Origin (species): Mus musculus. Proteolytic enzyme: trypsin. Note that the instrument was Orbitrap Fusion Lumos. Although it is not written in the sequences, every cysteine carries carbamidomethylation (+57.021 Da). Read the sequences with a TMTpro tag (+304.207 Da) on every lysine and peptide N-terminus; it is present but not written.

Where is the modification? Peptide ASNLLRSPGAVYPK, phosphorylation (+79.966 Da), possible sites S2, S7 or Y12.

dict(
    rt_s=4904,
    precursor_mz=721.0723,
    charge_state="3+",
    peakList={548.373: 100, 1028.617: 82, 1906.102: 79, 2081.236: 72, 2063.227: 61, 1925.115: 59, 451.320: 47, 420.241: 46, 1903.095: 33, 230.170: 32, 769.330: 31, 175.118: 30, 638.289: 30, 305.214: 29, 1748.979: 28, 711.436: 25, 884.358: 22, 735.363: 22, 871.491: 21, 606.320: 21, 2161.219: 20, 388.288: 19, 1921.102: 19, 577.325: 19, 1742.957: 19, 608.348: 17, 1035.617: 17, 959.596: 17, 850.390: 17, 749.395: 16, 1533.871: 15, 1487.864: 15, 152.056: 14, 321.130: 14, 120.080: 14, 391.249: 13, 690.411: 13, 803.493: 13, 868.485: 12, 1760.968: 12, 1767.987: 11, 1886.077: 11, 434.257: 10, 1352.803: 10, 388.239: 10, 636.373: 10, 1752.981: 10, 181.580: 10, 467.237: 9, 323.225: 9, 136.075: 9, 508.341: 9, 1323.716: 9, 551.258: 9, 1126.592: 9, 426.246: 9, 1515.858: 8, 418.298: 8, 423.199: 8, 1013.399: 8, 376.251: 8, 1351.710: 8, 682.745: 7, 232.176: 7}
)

Position of the modification: S7. Written out: ASNLLRS(+79.97)PGAVYPK. There is a fit between b3 at 577.325, b4 at 690.411 and b6 at 959.596 and S7, and none between b3 at 577.325, b4 at 690.411 and b6 at 959.596 and S2. The fragment evidence, y3 at 711.436, y7 at 1035.617 and b7 at 1126.592, agrees with S7 but not with Y12.

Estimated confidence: 0.99
What each peak is:
mz,ion
136.08,Imm-Y
305.21,whole tag
376.25,b1
451.32,y1
548.37,y2
577.33,b3
690.41,b4
711.44,y3
803.49,b5
959.60,b6
1028.62,b7-H3PO4
1035.62,y7
1126.59,b7
1323.72,a10
1351.71,b10
1352.80,b11-H3PO4
1515.86,b12-H3PO4